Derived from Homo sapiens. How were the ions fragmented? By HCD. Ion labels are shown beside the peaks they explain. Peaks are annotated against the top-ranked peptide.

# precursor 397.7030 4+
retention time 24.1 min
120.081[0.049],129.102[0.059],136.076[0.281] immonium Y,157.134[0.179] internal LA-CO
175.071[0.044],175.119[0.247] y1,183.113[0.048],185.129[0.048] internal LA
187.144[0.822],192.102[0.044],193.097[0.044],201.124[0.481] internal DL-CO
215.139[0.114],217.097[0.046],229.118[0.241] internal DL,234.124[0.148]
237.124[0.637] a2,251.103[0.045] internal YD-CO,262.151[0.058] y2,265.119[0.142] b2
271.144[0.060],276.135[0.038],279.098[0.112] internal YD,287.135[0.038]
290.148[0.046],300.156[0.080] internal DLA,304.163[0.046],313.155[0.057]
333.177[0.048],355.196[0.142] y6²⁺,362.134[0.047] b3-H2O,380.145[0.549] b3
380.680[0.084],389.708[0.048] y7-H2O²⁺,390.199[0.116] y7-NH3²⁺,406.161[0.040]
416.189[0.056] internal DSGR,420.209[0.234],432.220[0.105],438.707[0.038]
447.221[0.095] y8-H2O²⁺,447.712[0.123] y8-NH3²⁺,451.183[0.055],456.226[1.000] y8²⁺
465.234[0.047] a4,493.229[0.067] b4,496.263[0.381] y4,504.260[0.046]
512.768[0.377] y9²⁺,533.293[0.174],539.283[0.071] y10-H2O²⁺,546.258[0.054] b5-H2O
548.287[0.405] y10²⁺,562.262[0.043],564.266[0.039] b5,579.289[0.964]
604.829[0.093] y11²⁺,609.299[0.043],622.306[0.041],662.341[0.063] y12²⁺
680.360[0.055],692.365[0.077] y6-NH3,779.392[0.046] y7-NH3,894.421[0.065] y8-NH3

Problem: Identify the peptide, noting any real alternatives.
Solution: TYDLALDSGRPHSR
P(correct): 99%

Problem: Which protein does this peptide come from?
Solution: Integrin alpha-M (ITGAM, P11215), residues 675 to 688.

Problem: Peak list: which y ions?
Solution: y1, y2, y4, y6, y8, y9, y10, y11 and y12.

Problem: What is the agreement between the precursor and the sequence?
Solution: With a calculated m/z of 397.7023, the error comes to +1.7 ppm.